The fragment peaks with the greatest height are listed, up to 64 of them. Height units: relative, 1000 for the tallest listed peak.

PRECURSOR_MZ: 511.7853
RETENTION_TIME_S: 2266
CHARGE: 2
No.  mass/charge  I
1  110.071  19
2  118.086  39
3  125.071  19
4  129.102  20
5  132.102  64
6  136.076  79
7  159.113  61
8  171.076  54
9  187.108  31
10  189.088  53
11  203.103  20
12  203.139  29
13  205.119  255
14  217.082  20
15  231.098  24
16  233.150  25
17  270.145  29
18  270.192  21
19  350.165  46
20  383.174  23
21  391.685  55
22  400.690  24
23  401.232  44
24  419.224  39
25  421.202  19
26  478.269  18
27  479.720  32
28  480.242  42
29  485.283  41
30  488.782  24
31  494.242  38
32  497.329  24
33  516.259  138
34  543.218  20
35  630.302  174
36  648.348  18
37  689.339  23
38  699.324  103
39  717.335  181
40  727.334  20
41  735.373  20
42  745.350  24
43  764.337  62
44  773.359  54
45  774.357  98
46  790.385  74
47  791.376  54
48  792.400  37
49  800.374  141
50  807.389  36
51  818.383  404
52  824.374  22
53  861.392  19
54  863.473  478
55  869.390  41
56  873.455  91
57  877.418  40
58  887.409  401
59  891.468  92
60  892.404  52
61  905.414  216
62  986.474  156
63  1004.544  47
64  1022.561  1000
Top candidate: REAKYSGVL [probable]
Calculated mass: 1021.5556 Da; Precursor error: +0.4 ppm; Share of listed intensity explained: 34%; From protein: Mitochondrial carrier homolog 1 (MTCH1, Q9NZJ7); Position in protein: 229-237; Protein's organism: Homo sapiens; Neutral mass: 1021.556 Da; Order not fixed by the main ion series: R1-K4
Peak labels: 1022.56 (precursor); 863.47 (a8); 891.47 (b8); 873.46 (b8-H2O); 136.08 (imm. Y); 132.10 (y1); 485.28 (b4); 792.40 (b7); 735.37 (b6); 648.35 (b5)

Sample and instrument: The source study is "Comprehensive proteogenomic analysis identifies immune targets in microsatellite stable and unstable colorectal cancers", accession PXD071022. The sample under study is from Homo sapiens. Sample conditions: material: primary tumor tissue (colon); clinical group: colorectal adenocarcinoma; extract: HLA class I peptides (W6/32 immunoprecipitation). Proteolytic digestion was not part of the sample preparation. Tandem mass spectra were obtained on Orbitrap Ascend.